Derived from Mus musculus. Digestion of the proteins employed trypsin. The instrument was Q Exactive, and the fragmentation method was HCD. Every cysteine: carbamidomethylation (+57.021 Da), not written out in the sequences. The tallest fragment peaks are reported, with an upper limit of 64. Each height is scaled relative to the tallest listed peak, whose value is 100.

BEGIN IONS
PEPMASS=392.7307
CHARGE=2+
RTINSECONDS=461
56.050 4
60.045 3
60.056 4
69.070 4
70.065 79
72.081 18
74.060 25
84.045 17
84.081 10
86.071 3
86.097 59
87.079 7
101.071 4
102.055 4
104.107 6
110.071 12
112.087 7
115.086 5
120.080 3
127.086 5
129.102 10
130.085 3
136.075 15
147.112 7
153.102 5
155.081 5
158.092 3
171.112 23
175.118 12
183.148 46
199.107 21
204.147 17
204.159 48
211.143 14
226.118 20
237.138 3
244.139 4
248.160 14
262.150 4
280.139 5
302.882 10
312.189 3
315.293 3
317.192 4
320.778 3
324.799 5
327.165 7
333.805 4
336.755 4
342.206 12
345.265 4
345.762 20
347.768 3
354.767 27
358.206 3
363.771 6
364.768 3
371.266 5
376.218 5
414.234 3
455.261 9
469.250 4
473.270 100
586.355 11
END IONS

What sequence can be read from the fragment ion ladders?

The neutral mass calculated from the precursor m/z 392.7307 and charge 2+ is 783.447 Da.

y series, reading in from the C-terminus, initial value water plus a proton (19.018):
y1 147.112: +128.094 = K
y2 248.160: +101.048 = T
y3 376.218: +128.058 = Q
y4 473.270: +97.052 = P
y5 586.355: +113.085 = L/I
MH+ - last y ion: 198.10 = a gap that could be P + T

b ions: N-terminus first, starting mass one proton (1.007):
b2 199.107: +198.100 = a gap that could be P + T
b3 312.189: +113.082 = L/I

Reading, N- to C-terminus: (198.100 Da)LPQTK (unresolved stretches are given as masses). Mass does not tell L from I, so L stands for either.

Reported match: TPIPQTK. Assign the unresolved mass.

TP weighs 198.100, for the gap of 198.100.
Total: 783.449 Da calculated, 783.447 Da from the precursor.

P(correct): 99%
What each peak is: 70.065: imm P | 74.060: a1 | 84.045: imm Q-NH3 | 84.081: imm K-NH3 | 86.097: imm L/I | 101.071: imm Q | 129.102: y1-H2O | 130.085: y1-NH3 | 147.112: y1 | 171.112: a2 | 183.148: internal PI-CO | 199.107: b2 | 211.143: internal PI | 226.118: internal PQ | 237.138: y4^2 | 248.160: y2 | 312.189: b3 | 327.165: internal PQT | 342.206: y6^2 | 358.206: y3-H2O | 376.218: y3 | 455.261: y4-H2O | 473.270: y4 | 586.355: y5